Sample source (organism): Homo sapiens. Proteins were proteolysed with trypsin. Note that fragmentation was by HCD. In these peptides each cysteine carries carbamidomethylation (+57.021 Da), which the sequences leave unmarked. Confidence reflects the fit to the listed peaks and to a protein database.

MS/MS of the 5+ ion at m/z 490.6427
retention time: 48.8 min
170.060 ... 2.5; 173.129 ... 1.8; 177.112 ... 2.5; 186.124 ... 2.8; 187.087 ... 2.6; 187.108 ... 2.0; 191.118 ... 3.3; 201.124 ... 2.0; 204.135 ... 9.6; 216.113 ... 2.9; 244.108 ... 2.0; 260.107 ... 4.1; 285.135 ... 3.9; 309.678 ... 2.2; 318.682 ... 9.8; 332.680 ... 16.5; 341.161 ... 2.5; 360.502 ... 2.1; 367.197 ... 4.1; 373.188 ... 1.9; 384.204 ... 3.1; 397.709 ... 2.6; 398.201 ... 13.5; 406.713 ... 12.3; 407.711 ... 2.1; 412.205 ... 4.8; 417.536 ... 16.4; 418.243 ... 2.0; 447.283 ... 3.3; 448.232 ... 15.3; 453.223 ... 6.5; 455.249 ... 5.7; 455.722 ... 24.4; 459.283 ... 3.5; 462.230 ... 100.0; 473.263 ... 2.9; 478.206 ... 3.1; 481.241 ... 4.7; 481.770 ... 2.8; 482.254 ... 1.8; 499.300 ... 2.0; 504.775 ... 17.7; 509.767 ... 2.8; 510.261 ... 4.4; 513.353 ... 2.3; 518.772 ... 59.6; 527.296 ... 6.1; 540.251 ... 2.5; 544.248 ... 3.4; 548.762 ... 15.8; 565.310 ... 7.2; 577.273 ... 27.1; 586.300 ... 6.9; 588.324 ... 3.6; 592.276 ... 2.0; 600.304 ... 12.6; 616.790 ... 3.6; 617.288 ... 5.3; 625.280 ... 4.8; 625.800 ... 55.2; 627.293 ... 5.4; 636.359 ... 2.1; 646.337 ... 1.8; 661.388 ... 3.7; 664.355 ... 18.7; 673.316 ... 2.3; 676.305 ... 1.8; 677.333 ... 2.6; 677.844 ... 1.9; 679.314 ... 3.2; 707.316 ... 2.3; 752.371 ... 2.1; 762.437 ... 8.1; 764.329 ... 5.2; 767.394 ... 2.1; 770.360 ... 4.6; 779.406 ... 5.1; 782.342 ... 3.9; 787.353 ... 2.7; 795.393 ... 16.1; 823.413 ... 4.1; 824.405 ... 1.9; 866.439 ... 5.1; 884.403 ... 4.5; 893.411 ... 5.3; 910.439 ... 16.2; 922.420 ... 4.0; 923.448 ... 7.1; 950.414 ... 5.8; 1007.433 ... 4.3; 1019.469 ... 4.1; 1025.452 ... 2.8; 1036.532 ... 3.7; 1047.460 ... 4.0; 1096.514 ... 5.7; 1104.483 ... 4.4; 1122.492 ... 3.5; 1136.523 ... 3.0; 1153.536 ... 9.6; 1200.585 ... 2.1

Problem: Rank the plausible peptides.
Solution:
#1 ERQLHMQLYPGWSARDNYGK	confident

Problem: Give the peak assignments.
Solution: {"462.230": "b7(2+)", "518.772": "b8(2+)", "625.800": "y11(2+)", "577.273": "y10(2+)", "455.722": "y8(2+)", "664.355": "b5", "332.680": "b5(2+)", "417.536": "y11(3+)", "910.439": "y8", "795.393": "b6", "548.762": "y9(2+)", "398.201": "b6(2+)", "600.304": "b9(2+)", "204.135": "y2", "1153.536": "y10", "923.448": "b7", "453.223": "b7-H2O(2+)", "527.296": "b4", "1096.514": "y9", "617.288": "y11-NH3(2+)", "412.205": "y7(2+)", "481.241": "y4", "367.197": "y3", "823.413": "y7", "260.107": "internal-MQ", "1036.532": "b8", "616.790": "y11-H2O(2+)", "1136.523": "y10-NH3", "216.113": "internal-GW-CO", "186.124": "y2-H2O", "509.767": "b8-H2O(2+)", "341.161": "internal-PGW", "540.251": "y9-NH3(2+)", "752.371": "y6", "767.394": "a6", "636.359": "a5", "187.108": "y2-NH3", "244.108": "internal-GW", "499.300": "a4", "373.188": "internal-MQL", "646.337": "b5-H2O"}